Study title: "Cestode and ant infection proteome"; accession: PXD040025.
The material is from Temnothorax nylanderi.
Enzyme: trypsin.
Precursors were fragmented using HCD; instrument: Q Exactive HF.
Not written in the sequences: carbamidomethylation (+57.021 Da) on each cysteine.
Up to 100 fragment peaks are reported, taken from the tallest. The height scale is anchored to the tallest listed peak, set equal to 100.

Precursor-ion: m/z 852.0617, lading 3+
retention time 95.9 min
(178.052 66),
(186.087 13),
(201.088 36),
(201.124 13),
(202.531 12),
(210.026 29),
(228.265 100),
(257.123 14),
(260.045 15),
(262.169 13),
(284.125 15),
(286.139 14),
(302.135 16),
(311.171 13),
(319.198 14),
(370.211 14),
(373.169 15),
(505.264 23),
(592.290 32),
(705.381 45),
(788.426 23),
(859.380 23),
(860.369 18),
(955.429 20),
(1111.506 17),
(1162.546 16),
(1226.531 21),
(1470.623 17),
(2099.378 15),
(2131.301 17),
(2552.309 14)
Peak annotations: y3 at 319.20 | y5 at 505.26 | y6 at 592.29 | y7 at 705.38 | y10 at 1111.51 | y11 at 1226.53 | b2 at 201.09 | b3 at 302.14 | b9 at 859.38 | y2-NH3 at 201.12 | y11-CH4SO at 1162.55 | b3-H2O at 284.13 | b10-NH3 at 955.43 | int(ANA) at 257.12 | int(DVA) at 286.14 | int(ANAI) at 370.21
Top candidate: AETSDVANAILDGADCVM[Oxidation]LSGETAK (prob. 90%)
Modified residues: oxidation on M18; Chemical formula: C103H172N28O43S2; Calculated monoisotopic mass: 2553.1574 Da; Bond coverage: 9 of 24; Residues whose order the peaks leave open: A1-E2, S4-A9, I10-A14, C16-M18, G21-E22, T23-K25